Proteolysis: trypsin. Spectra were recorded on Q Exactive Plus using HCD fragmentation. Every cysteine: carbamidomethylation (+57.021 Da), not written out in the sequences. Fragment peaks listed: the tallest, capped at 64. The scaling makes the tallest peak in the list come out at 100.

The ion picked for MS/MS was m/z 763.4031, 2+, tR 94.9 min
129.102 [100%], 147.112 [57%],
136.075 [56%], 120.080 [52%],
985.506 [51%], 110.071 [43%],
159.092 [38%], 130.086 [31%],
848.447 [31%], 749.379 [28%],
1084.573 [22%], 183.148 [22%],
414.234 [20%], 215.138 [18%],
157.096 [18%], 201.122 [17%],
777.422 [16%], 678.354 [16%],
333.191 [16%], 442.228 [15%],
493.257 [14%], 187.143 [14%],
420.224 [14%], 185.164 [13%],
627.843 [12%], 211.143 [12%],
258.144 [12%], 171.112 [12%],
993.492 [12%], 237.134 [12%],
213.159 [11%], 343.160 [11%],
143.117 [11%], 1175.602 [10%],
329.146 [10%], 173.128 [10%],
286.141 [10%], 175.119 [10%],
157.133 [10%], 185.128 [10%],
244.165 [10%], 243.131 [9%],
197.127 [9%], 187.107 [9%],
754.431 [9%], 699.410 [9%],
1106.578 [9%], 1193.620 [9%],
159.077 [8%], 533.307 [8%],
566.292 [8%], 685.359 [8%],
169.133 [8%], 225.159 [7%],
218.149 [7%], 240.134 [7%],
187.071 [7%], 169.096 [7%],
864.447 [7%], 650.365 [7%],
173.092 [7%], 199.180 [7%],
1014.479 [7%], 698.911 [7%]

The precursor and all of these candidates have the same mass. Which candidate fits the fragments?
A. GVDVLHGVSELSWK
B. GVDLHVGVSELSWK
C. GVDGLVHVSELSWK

C, i.e. GVDGLVHVSELSWK. For the b and y ions, the match counts are 15 for A, 15 for B and 20 for C.

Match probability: 99%
Marked peaks:
110.071,imm. H
129.102,a2
130.086,y1-NH3
143.117,internal-GL-CO
147.112,y1
157.096,b2
159.092,imm. W
169.096,internal-VS-H2O
171.112,internal-GL
173.128,internal-LS-CO
185.164,internal-LV-CO
187.107,internal-VS
201.122,internal-LS
213.159,internal-LV
215.138,internal-EL-CO
237.134,internal-VH
243.131,internal-EL
286.141,internal-DGL
329.146,b4
333.191,y2
414.234,a5
420.224,y3
442.228,b5
493.257,y8²⁺
533.307,y4
627.843,y11²⁺
678.354,b7
685.359,y12²⁺
749.379,y6
777.422,b8
848.447,y7
864.447,b9
985.506,y8
993.492,b10
1084.573,y9
1106.578,b11
1175.602,b12-H2O
1193.620,b12